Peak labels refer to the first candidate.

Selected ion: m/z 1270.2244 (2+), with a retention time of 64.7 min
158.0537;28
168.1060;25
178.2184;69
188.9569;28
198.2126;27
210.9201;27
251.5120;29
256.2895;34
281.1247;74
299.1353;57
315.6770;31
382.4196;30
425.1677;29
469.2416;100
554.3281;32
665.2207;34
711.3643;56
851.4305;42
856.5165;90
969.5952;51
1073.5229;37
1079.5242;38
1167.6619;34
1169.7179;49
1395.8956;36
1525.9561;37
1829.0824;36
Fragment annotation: [(856.52, "y(8)"), (969.60, "y(9)"), (1169.72, "y(11)"), (1395.90, "y(13)"), (1829.08, "y(18)"), (299.14, "b(3)"), (469.24, "b(5)"), (711.36, "b(7)"), (1073.52, "b(11)"), (281.12, "b(3)-H2O"), (851.43, "b(9)-H2O")]
Peptide matches: {"(+26.02)-NGTIGLESAFGALLTVLPVETIVAK": "40%"}
Precursor neutral mass: 2538.434 Da

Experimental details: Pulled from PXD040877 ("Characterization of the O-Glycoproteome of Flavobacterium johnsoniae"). The sample derives from Flavobacterium johnsoniae UW101. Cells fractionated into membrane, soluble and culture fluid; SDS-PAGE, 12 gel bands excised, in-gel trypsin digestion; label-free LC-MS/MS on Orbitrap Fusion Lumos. Sample conditions: strain: UW101; extract: SDS-PAGE gel bands, trypsin digest. Digestion enzyme: trypsin. Which instrument? Orbitrap Fusion Lumos.